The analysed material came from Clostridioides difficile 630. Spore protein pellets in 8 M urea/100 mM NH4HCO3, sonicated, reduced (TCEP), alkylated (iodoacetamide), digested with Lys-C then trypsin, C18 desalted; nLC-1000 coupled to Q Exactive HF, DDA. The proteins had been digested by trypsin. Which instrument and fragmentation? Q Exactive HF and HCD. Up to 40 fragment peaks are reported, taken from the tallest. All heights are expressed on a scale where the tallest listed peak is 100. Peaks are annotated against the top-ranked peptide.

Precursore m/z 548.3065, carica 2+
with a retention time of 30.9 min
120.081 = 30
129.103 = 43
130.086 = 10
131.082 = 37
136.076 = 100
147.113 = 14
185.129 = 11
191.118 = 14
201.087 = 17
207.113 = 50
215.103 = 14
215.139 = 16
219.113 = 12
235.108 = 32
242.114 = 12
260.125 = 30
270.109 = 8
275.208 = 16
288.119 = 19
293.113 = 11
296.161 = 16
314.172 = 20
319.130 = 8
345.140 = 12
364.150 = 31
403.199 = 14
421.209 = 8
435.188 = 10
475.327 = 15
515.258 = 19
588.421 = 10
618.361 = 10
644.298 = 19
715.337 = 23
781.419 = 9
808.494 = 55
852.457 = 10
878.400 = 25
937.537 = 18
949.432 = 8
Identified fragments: y(1)+ (147.113) | y(2)+ (275.208) | y(4)+ (475.327) | y(7)+ (808.494) | y(8)+ (937.537) | b(2)+ (288.119) | b(3)+ (345.140) | y(1)-H2O+ (129.103) | y(1)-NH3+ (130.086) | b(2)-H2O+ (270.109) | a(1)+ (131.082) | a(2)+ (260.125) | int. GYIS (421.209) | Imm-Y (136.076)
Call: [Carbamidomethyl]-TEGYISLKK
Match probability: 85%
Next best: none close
PTMs: carbamidomethylation on the N-terminus
Molecular formula: C49H82N12O16
Precursor error: +1.2 ppm
Cleavages seen: 6 of 8
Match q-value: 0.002
Source protein: Spore coat protein (sipL, Q181G7)
Residues: 42-50
Measured neutral mass: 1094.598 Da
Residues the ladder does not order: Y4-I5, S6-L7